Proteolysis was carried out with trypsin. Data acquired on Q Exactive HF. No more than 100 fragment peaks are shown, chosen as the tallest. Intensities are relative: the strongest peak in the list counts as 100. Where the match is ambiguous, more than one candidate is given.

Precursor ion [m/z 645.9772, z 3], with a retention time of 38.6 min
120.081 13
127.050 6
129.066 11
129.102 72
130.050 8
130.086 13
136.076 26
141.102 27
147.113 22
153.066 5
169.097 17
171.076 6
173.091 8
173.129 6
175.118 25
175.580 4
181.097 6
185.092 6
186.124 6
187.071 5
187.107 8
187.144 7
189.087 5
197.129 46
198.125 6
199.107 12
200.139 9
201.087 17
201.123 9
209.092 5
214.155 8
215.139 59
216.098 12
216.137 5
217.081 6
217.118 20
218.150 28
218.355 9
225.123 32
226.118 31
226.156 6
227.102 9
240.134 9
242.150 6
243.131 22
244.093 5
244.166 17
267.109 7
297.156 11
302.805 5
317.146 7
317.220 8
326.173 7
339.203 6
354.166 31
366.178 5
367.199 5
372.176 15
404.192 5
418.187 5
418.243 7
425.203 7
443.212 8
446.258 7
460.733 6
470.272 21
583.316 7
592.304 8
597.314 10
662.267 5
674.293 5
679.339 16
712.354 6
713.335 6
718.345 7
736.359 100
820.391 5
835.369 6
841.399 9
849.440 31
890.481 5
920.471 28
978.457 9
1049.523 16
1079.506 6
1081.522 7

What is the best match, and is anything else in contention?
APQLTSQMTHEEHEVAK [99%]

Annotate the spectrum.
y1-H2O 129.102, y2 218.150, a2 141.102, y1 147.113, b2 169.097, y1-NH3 130.086, b3 297.156, y2-NH3 201.123, y7 841.399, y2-H2O 200.139, y8 978.457, y3 317.220, y4 446.258, y5 583.316, y6 712.354, y9 1079.506, y12++ 713.335, y14++ 820.391